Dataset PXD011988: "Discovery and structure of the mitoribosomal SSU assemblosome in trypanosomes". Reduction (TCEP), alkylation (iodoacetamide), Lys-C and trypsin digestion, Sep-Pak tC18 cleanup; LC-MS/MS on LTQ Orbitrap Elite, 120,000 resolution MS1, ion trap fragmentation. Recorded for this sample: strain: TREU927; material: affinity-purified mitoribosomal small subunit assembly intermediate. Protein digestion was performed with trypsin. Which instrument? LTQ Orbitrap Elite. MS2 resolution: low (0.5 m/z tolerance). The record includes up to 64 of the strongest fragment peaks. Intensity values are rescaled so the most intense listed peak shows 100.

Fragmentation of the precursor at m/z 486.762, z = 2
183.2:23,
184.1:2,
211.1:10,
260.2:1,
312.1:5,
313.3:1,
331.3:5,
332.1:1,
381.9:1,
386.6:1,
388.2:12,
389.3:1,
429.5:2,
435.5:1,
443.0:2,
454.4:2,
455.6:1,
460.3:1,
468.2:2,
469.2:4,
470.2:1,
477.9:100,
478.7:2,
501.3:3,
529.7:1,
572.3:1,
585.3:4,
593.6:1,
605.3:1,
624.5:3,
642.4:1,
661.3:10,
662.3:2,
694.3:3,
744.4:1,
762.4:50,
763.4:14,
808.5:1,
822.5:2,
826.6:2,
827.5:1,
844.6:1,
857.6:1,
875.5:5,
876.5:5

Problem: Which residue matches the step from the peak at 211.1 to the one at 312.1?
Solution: Here the gap is 101.0, a match for threonine (T) with its residue mass of 101.0.

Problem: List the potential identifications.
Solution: PLTC[Carbamidomethyl]LGPSK, probability 99%

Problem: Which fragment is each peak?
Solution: a2 183.2 | b2 211.1 | b3 312.1 | y4 388.2 | y4 isotope 389.3 | parent-H2O++ 477.9 | y5 501.3 | b5 585.3 | b6-H2O 624.5 | y6 661.3 | y6 isotope 662.3 | y7 762.4 | y7 isotope 763.4 | b8 826.6 | b8 isotope 827.5 | y8 875.5

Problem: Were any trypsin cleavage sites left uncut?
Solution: None were missed.

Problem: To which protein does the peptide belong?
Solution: SET domain-containing protein (Tb10.70.6910, Q38CC2), residues 2 to 10.